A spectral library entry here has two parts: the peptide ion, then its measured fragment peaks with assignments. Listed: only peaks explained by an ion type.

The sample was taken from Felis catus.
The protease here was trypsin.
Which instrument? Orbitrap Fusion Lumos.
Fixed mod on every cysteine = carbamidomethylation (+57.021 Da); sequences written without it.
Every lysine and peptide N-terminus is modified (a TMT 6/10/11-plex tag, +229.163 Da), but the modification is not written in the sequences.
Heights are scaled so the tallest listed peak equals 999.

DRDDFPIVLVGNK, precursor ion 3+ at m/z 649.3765
* '120.0799': 55 <imm(F)>
* '230.1690': 331 <whole tag>
* '308.6649': 54 <b3^2+>
* '357.1727': 48 <b4-18^2+>
* '366.1782': 646 <b4^2+>
* '376.2744': 320 <y1>
* '439.7123': 211 <b5^2+>
* '488.2388': 551 <b6^2+>
* '490.3170': 144 <y2>
* '544.7808': 734 <b7^2+>
* '547.3381': 999 <y3>
* '594.3146': 814 <b8^2+>
* '646.4067': 615 <y4>
* '700.3891': 72 <b10^2+>
* '714.3246': 61 <b4-17>
* '731.3499': 143 <b4>
* '759.4900': 387 <y5>
* '858.5577': 163 <y6>
* '861.3897': 95 <b5-17>
* '878.4165': 87 <b5>
* '1060.5582': 119 <a7>
* '1088.5542': 210 <b7>
* '1159.6289': 76 <a8>
* '1187.6218': 163 <b8>
* '1300.7030': 79 <b9>
Conf.: very high, 99%

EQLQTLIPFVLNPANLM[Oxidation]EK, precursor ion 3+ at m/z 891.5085
* '120.0803': 304 <imm(F)>
* '230.1692': 550 <whole tag>
* '344.1963': 264 <internal PFV>
* '376.2751': 608 <y1>
* '487.2732': 181 <b2>
* '505.3213': 163 <y2>
* '588.3521': 200 <y3-64>
* '600.3521': 169 <b3>
* '728.4114': 277 <b4>
* '811.4514': 386 <b5-18>
* '829.4567': 476 <b5>
* '942.5424': 515 <b6>
* '983.5675': 570 <y7-64>
* '1047.5674': 329 <y7>
* '1055.6292': 999 <b7>
Conf.: very high, 99%

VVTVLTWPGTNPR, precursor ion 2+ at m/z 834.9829
* '175.1181': 95 <y1>
* '230.1693': 999 <whole tag>
* '255.1443': 291 <y2-17>
* '272.1706': 251 <y2>
* '301.2427': 580 <a1>
* '329.2375': 997 <b1>
* '369.1862': 124 <y3-17>
* '370.1717': 144 <internal PGTN>
* '428.3058': 539 <b2>
* '511.3427': 89 <b3-18>
* '529.3529': 609 <b3>
* '610.4104': 157 <b4-18>
* '624.3088': 210 <y6-17>
* '628.4214': 513 <b4>
* '641.3348': 452 <y6>
* '741.5048': 472 <b5>
* '824.5394': 258 <b6-18>
* '825.9767': 258 <prec-18^2+>
* '827.4125': 288 <y7>
* '842.5521': 541 <b6>
* '928.4597': 470 <y8>
* '1010.6183': 148 <b7-18>
* '1041.5443': 594 <y9>
* '1140.6086': 427 <y10>
* '1241.6581': 822 <y11>
* '1340.7262': 899 <y12>
Conf.: very high, 99%